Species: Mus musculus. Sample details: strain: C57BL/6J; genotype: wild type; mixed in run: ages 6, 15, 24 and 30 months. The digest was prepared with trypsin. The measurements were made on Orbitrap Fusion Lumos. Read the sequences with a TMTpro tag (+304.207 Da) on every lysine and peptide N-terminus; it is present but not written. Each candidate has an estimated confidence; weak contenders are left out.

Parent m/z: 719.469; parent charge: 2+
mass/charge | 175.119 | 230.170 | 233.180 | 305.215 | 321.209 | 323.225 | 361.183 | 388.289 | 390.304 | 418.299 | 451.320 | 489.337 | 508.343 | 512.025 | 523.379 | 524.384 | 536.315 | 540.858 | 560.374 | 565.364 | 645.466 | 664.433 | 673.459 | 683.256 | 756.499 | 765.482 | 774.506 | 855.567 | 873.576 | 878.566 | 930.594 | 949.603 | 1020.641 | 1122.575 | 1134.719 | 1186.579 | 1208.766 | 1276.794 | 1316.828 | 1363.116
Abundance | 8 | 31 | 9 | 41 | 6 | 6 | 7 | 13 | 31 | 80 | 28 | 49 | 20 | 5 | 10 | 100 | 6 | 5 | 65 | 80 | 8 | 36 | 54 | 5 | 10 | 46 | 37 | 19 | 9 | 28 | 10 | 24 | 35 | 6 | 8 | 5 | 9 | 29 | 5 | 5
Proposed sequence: IAALTVGGK
Reliability: very strong, 99%
Theoretical neutral mass: 1436.9212 Da
Intensity explained: 72%
Bond coverage: 8 of 8
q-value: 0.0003
Measured neutral mass: 1436.923 Da
Residues the ladder does not order: none
Fragment assignments: y1 +K = 451.320, y2 +G = 508.343, y3 +G = 565.364, y4 +V = 664.433, y5 +T = 765.482, y6 +L = 878.566, y7 +A = 949.603, y8 +A = 1020.641, b1 +I = 418.299, b2 +A = 489.337, b3 +A = 560.374, b4 +L = 673.459, b5 +T = 774.506, b6 +V = 873.576, b7 +G = 930.594, b5-H2O = 756.499, b6-H2O = 855.567, a1 = 390.304, a4 = 645.466, tag ion = 305.215